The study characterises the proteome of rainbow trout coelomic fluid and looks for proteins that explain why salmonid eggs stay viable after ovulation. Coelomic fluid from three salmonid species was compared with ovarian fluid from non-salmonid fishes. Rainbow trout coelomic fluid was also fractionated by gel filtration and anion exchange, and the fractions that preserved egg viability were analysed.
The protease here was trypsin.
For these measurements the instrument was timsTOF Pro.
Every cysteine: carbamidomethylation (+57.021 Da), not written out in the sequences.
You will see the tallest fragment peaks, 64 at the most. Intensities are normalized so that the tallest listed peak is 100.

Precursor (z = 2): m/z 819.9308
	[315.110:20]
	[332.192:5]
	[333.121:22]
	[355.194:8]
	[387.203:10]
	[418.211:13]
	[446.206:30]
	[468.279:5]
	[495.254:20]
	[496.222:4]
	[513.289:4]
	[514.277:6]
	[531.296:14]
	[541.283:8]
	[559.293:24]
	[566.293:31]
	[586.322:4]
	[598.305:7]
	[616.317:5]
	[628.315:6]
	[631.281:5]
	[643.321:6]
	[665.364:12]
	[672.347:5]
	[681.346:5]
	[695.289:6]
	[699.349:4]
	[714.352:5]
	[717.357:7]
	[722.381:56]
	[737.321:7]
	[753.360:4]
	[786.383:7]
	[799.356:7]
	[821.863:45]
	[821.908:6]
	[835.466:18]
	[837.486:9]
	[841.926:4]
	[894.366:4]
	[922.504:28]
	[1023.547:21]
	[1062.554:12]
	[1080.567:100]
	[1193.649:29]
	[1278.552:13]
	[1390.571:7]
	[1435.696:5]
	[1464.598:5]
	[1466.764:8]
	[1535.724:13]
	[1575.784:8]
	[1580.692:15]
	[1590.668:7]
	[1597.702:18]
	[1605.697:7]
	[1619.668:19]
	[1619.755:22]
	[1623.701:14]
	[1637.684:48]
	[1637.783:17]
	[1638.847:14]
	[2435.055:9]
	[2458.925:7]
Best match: ATCLLGTSIGVAYQGK (prob. 99%)
Theoretical neutral mass: 1637.8447 Da
Bond coverage: 12 of 15
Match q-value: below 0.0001
Order taken from the database: A1-T2, Q14-K16
Peaks accounted for: 315.110 is b3-H2O+; 332.192 is y3+; 333.121 is b3+; 387.203 is CLL internal; 418.211 is a4+; 446.206 is b4+; 495.254 is y4+; 531.296 is a5+; 541.283 is b5-H2O+; 559.293 is b5+; 566.293 is y5+; 598.305 is b6-H2O+; 616.317 is b6+; 665.364 is y6+; 699.349 is b7-H2O+; 717.357 is b7+; 722.381 is y7+; 786.383 is b8-H2O+; 835.466 is y8+; 922.504 is y9+; 1023.547 is y10+; 1062.554 is y11-H2O+; 1080.567 is y11+; 1193.649 is y12+; 1466.764 is y14+; 1638.847 is parent+